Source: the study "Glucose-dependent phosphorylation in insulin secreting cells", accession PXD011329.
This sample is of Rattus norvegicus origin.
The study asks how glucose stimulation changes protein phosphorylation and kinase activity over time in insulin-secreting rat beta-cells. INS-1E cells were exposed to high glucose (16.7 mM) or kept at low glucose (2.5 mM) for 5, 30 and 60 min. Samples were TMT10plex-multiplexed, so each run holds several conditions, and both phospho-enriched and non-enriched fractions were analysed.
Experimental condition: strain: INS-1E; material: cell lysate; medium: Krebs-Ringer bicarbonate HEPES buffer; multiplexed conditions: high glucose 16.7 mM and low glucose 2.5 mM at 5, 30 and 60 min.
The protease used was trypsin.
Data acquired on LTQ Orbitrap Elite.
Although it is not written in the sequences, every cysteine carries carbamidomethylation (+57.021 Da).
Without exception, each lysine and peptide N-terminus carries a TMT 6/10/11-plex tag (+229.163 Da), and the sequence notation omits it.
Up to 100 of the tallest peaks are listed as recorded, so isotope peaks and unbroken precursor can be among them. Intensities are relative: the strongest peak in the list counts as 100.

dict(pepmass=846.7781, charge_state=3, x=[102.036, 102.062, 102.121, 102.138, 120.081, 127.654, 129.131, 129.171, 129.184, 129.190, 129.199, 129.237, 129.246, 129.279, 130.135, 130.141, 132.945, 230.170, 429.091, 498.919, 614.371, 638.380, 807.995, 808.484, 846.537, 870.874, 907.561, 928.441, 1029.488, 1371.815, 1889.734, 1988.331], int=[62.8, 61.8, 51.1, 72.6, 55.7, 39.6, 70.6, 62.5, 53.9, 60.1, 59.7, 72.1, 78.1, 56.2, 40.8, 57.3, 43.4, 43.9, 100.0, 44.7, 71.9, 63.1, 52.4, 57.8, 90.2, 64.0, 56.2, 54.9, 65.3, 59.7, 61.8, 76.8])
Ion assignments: imm. F = 120.081; reporter ion = 129.131; reporter ion = 130.135; reporter ion = 130.141; y3 = 638.380; y5 = 808.484; y6 = 907.561; b6 = 928.441; b7 = 1029.488
Top candidate: YADDSFTPAFVSTVGIDFK (prob. 0.90)
Modifications: only the fixed ones; Bonds covered: 5 of 18; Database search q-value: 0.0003; Order not shown by the fragments: Y1-F6, P8-T13, G15-I16, D17-K19